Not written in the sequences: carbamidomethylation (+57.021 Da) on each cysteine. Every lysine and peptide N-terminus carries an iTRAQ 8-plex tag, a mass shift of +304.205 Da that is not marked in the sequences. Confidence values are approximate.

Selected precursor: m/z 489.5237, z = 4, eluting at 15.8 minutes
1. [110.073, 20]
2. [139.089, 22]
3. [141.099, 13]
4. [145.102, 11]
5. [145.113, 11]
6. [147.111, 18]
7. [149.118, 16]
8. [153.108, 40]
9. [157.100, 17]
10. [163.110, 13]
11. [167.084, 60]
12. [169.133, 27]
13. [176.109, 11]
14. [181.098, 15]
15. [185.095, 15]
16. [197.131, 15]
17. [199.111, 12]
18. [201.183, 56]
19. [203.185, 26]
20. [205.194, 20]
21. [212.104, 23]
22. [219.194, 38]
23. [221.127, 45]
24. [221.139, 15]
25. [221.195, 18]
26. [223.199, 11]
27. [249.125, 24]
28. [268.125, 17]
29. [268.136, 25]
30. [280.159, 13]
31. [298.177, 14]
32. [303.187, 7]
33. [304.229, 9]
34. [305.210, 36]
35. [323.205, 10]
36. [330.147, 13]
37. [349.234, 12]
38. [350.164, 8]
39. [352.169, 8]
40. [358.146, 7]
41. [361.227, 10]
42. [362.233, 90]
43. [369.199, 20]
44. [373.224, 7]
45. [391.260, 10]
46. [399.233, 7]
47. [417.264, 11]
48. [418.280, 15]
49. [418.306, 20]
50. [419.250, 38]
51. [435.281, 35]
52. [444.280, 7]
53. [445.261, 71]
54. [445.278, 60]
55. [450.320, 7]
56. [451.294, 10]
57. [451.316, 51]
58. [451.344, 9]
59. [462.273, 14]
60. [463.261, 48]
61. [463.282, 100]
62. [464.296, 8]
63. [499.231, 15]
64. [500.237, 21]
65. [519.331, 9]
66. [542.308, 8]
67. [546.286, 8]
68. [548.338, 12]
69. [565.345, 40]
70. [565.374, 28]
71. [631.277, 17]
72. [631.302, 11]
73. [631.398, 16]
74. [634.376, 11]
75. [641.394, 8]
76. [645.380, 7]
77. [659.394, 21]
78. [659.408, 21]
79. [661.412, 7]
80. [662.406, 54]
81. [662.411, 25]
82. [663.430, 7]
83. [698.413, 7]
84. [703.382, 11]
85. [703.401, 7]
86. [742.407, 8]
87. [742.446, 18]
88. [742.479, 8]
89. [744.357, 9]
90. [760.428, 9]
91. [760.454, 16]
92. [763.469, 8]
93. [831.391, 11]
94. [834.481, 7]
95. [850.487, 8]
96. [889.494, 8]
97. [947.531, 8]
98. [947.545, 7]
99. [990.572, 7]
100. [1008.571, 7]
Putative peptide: GTPVTFTPSTPNK
P(correct): 99%
PTMs: only the fixed ones; Intensity explained: 28%; Order not shown by the fragments: P3-V4, F6-T7, P11-N12
Interpreted peaks: 463.28 b2, 362.23 b1, 445.28 b2-H2O, 451.32 y1, 305.21 whole tag, 435.28 a2, 662.41 y3, 659.41 b4, 742.45 b5-H2O, 760.45 b5, 298.18 internal-TPV, 548.34 y2-NH3, 641.39 b4-H2O, 889.49 b6-H2O, 763.47 y4, 850.49 y5, 645.38 y3-NH3, 990.57 b7-H2O, 1008.57 b7, 947.55 y6, 373.22 y4-H2O++

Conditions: Sample origin: Arachis hypogaea. Experimental condition: run type: fraction series; material: shell; extract: high-pH reversed-phase peptide fraction; itraq channels: mixed treatment conditions. enzyme=trypsin. Analysis was carried out on TripleTOF 5600.